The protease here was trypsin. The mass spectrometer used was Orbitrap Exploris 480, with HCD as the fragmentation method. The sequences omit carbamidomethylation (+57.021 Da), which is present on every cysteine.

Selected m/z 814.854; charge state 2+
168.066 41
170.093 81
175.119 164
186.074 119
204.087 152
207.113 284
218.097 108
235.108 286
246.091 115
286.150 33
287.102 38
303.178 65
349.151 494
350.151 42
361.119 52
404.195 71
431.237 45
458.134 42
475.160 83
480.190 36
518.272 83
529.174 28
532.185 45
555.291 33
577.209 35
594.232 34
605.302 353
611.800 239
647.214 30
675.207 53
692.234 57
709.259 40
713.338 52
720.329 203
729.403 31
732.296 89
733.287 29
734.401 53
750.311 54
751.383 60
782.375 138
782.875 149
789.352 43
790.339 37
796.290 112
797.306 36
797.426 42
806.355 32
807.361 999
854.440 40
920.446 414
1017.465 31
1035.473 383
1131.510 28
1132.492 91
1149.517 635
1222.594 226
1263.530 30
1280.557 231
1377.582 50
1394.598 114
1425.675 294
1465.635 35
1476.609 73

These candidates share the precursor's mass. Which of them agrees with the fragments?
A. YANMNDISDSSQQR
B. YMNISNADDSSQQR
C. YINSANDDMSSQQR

A, i.e. YANMNDISDSSQQR.

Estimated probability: 0.99
Ions assigned: y1 at 175.12; y2 at 303.18; y3 at 431.24; y4 at 518.27; y5 at 605.30; y6 at 720.33; y7 at 807.36; y8 at 920.45; y9 at 1035.47; y10 at 1149.52; y11 at 1280.56; y12 at 1394.60; y13 at 1465.64; b2 at 235.11; b3 at 349.15; b4 at 480.19; b5 at 594.23; b6 at 709.26; y2-NH3 at 286.15; y7-H2O at 789.35; y7-NH3 at 790.34; y9-H2O at 1017.47; y10-H2O at 1131.51; y10-NH3 at 1132.49; y11-NH3 at 1263.53; y12-NH3 at 1377.58; b5-NH3 at 577.21; b6-NH3 at 692.23; a2 at 207.11; internal-NM-CO at 218.10; internal-NM at 246.09; internal-MND at 361.12; internal-NMND at 475.16